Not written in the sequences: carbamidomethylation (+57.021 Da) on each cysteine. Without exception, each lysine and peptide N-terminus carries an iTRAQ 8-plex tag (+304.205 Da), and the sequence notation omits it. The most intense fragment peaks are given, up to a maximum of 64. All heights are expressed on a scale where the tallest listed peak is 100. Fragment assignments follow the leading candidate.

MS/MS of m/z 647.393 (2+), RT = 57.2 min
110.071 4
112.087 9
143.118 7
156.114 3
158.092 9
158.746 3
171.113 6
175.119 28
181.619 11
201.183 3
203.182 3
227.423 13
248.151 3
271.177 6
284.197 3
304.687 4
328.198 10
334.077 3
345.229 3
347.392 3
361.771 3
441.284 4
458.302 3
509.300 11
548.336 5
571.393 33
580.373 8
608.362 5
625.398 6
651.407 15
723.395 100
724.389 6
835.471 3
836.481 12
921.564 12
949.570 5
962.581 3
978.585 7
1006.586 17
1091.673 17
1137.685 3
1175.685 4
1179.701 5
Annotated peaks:
112.087,immonium R-NH3
143.118,internal-LG-CO
158.092,y1-NH3
171.113,internal-LG
175.119,y1
284.197,internal-LLG
328.198,y3-NH3
345.229,y3
441.284,y4-NH3
458.302,y4
571.393,y5
625.398,y6-NH3
723.395,b4
836.481,b5
949.570,b6
Rank 1: SM[Oxidation]LALLLGR, 85%
Modifications: oxidation on M2; Chemical formula: C50[13C]7H104N15[15N]O15S; Monoisotopic mass: 1292.7793 Da; Bond coverage: 4 of 8; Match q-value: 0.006; Protein match: DCN1-like protein (DCUN1D5, A0A452FIG2); Species: Capra hircus; Residues whose order the peaks leave open: S1-A4, L7-G8

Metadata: The specimen is from Capra hircus. Recorded for this sample: strain: Anhui white goat; material: ovary; itraq mix: prepubertal and pubertal ovaries. Digestion protease: trypsin. Acquisition instrument: Q Exactive HF.